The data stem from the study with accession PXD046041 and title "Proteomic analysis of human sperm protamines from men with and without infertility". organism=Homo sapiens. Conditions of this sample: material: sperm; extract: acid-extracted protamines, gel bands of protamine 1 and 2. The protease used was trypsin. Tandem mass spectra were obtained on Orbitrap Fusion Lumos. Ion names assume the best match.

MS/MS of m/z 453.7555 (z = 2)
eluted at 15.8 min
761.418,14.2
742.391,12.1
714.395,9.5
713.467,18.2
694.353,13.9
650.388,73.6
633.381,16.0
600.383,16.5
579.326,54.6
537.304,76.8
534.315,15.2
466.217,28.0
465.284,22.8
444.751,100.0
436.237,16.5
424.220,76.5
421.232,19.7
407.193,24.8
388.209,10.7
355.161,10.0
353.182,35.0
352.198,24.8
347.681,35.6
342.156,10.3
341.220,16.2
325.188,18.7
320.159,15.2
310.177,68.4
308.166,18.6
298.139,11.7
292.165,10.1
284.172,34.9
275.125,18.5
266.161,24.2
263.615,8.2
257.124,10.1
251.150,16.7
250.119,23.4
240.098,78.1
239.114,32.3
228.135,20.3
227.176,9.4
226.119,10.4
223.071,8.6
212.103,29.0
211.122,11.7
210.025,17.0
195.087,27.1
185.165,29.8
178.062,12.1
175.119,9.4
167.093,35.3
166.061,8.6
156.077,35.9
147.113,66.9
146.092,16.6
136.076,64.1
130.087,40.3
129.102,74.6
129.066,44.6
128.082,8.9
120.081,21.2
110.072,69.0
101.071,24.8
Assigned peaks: {"a1": 101.071, "y1-H2O": 129.102, "y1-NH3": 130.087, "Y immonium": 136.076, "y1": 147.113, "int(LL)": 227.176, "int(LN)": 228.135, "b2-H2O": 239.114, "b2-NH3": 240.098, "b2": 257.124, "y2-H2O": 292.165, "y2": 310.177, "int(LLN)": 341.220, "b3-H2O": 352.198, "b3-NH3": 353.182, "y3-NH3": 407.193, "y3": 424.220, "precursor-H2O²⁺": 444.751, "b4-H2O": 465.284, "y4": 537.304, "b5-H2O": 579.326, "y5": 650.388, "b6-H2O": 742.391, "y6-NH3": 761.418}
Best match: QQLLNYK
Est. probability: 0.99
Also possible: none close
Modifications: none; Error: -0.7 ppm; Explained intensity: 56%; Cleavages seen: 5 of 6; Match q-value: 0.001; From protein: Semenogelin-2 (SEMG2, Q02383); Protein's organism: Homo sapiens; Observed mass: 905.496 Da; Peptide ends: one end was not made by the enzyme; Order taken from the database: none